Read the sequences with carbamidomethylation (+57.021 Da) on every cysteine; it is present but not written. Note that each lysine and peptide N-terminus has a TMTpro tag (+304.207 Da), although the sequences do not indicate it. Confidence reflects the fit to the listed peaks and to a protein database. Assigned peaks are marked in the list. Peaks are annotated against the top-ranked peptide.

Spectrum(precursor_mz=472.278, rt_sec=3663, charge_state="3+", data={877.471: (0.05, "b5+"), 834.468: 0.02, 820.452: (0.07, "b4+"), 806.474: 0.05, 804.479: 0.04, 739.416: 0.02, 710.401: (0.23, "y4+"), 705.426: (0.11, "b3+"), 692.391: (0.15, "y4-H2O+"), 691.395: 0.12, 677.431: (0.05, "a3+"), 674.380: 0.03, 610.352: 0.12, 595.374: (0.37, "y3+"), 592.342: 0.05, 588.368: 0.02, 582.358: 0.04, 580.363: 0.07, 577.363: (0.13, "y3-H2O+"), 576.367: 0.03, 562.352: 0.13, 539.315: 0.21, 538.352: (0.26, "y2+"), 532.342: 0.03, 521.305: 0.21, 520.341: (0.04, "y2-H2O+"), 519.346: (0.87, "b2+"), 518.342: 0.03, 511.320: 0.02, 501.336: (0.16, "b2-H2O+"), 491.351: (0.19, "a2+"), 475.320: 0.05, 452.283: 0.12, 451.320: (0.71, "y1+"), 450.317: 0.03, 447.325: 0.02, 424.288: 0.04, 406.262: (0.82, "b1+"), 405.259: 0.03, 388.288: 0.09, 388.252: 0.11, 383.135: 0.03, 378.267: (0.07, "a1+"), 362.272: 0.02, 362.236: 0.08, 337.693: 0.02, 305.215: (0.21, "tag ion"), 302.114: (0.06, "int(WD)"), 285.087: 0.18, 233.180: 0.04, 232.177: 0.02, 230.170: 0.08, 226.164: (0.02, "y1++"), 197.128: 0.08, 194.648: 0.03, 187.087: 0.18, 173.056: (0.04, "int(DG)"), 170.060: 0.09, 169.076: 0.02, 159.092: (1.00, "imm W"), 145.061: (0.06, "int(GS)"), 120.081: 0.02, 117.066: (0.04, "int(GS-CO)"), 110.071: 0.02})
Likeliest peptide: TIWDGSK (99%)
Molecular formula: C52[13C]14H105N11[15N]4O18
Monoisotopic mass: 1413.8113 Da
Matched intensity: 68%
Cleavages seen: 6 of 6
Protein: Adenylyl cyclase-associated protein 2 (Cap2, P52481)
Taxon: Rattus norvegicus

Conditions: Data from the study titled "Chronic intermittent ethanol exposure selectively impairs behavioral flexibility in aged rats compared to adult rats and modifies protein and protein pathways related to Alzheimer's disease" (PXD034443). Source organism: Rattus norvegicus. Sample conditions: material: hippocampus; time: young adult (8 weeks old at start); tmt mix: ethanol gavage and water gavage rats; fraction: 10. Enzymatic digestion was performed using trypsin. The data come from Q Exactive HF.